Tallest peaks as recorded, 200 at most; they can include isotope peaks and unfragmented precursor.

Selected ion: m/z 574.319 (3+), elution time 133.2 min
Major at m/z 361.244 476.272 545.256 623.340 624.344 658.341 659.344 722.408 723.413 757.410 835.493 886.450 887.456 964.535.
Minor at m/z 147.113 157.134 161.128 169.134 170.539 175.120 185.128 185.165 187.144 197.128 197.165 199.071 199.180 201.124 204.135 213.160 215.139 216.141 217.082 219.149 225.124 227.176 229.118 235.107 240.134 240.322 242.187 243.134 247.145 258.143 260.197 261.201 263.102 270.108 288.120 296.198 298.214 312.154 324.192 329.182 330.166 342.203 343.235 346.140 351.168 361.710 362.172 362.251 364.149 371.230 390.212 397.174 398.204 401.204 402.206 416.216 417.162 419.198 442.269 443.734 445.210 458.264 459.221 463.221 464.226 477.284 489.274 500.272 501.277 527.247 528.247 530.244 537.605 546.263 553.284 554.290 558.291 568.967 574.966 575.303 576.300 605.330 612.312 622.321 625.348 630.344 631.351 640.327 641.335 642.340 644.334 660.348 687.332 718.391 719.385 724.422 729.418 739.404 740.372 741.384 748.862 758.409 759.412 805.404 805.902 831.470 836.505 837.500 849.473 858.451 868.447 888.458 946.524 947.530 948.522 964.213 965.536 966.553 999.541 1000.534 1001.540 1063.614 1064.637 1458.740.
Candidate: KEASELVELVFDTLK - 99%
Monoisotopic mass: 1719.9295 Da; Matched intensity: 86%; Bond coverage: 13 of 14; Protein: Integration host factor subunit alpha (ihfA, Q6MMJ0); Residues: 19-33; Organism: Bdellovibrio bacteriovorus
Annotation: b6 (658.341), y5 (623.340), y6 (722.408), b8 (886.450), y8 (964.535), y7 (835.493), b7 (757.410), y5 isotope (624.344), b6 isotope (659.344), y3 (361.244), y6 isotope (723.413), b5 (545.256), y4 (476.272), b8 isotope (887.456), internal FDT (364.149), y8 isotope (965.536), b7 isotope (758.409), b6-H2O (640.327), internal TL (215.139), y1 (147.113), b9 (999.541), a6 (630.344), internal FDT-H2O (346.140), internal LV-CO (185.165), y2 (260.197), internal VE (229.118), y6 2nd isotope (724.422), y8-H2O (946.524), b6 2nd isotope (660.348), b5 isotope (546.263), internal EL (243.134), y5-H2O (605.330), b8 2nd isotope (888.458), y5 2nd isotope (625.348), internal FD (263.102), internal TL-H2O (197.128), internal VF-CO (219.149), y8-H2O isotope (947.530), b7 2nd isotope (759.412), internal SE (217.082), y3-H2O (343.235), b6-H2O isotope (641.335), b7-H2O (739.404), a7 (729.418), internal TL-CO (187.144), b2-H2O (240.134), b3 (329.182), b8-H2O (868.447), b5-H2O (527.247), internal ASEL (401.204), a6 isotope (631.351), y3 isotope (362.251), internal VF (247.145), internal SEL (330.166), b2 (258.143), internal ELV (342.203), internal LV (213.160), b9^2+ (500.272), internal VE-CO (201.124), y6^2+ (361.710), internal EASE (417.162), b5-H2O isotope (528.247), internal VFDT (463.221), internal ELVF (489.274), internal EAS-H2O (270.108), y4-H2O (458.264), internal EAS (288.120), internal ELV-H2O (324.192), internal ASEL isotope (402.206), b8^2+ (443.734), y2-H2O (242.187), internal EL-H2O (225.124), b6-H2O 2nd isotope (642.340), internal VFD (362.172), b4 (416.216), y9 (1063.614), b3-NH3 (312.154), internal SE-H2O (199.071), internal VFDT isotope (464.226), b4-H2O (398.204), internal TL isotope (216.141), internal FD-CO (235.107), y2 isotope (261.201)

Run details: Experimental condition: organism: Bdellovibrio bacteriovorus; material: cells; extract: whole cell extract; method: Q Exactive, HCD, 120 min gradient. The protease used was trypsin. These are HCD spectra.